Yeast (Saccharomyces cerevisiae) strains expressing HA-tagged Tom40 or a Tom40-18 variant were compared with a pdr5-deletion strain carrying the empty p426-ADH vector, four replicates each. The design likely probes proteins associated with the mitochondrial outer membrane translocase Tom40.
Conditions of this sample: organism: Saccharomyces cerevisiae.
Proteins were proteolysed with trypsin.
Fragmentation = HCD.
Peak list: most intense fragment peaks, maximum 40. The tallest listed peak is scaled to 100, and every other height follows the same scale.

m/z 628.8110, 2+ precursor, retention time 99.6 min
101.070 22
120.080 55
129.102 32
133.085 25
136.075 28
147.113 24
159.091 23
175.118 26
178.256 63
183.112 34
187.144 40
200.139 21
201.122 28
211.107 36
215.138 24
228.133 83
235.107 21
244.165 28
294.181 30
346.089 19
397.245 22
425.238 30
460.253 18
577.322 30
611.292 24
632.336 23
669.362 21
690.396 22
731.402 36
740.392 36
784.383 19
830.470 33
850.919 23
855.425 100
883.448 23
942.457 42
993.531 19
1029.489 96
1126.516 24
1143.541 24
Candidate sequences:
1. LNSSN(+0.98)AFDIFK - 99%
Modified residues: deamidation on N5
Formula: C57H85N13O19
Precursor mass error: -0.8 ppm
Cleavages seen: 8 of 10
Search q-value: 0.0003
Measured neutral mass: 1255.607 Da
Residues whose order the peaks leave open: F7-I9
Peak identities: immonium F 120.080 | y1-H2O 129.102 | y1 147.113 | a2 200.139 | b2-NH3 211.107 | b2 228.133 | y2 294.181 | y5 669.362 | y6 740.392 | y7 855.425 | y8 942.457 | y9 1029.489 | y10-NH3 1126.516 | y10 1143.541